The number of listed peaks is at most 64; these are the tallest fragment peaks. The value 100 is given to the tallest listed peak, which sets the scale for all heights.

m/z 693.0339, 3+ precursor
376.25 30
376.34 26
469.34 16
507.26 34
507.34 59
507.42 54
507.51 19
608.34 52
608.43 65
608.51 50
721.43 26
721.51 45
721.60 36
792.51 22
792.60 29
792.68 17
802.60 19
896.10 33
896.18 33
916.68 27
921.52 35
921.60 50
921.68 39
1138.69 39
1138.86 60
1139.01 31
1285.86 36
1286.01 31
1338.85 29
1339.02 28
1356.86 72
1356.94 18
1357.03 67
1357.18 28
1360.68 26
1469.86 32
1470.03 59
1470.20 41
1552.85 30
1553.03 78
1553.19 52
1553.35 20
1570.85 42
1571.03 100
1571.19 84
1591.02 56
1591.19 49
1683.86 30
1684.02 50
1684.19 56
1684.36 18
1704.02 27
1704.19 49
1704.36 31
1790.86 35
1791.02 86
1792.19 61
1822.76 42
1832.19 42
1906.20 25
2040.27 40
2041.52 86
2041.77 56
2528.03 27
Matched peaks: y3 (376.25); y4 (507.34); y5 (608.43); y6 (721.51); y7 (792.60); y8 (921.60); b4 (469.34); b12 (1285.86); b13 (1356.86); b14 (1470.03); b15 (1571.03); y16-H2O (1704.02); y17-H2O++ (916.68); b13-H2O (1338.85); b15-H2O (1552.85)
Proposed sequence: LNQIGTLSETVEAITMTQK - probable
Calculated mass: 2076.0773 Da; Precursor mass error: +1.3 ppm; Share of listed intensity explained: 25%; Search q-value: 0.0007; Protein match: Enolase (eno, Q6MTZ2); Residues: 361-379

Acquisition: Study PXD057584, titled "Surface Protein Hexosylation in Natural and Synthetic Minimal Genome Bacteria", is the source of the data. Species listed for the study: Mycoplasmoides genitalium G37 and Mycoplasma mycoides subsp. capri str. GM12. Digestion enzyme: trypsin. Source instrument: LTQ Orbitrap Velos Pro. Expect fragment mass errors of up to 0.5 m/z.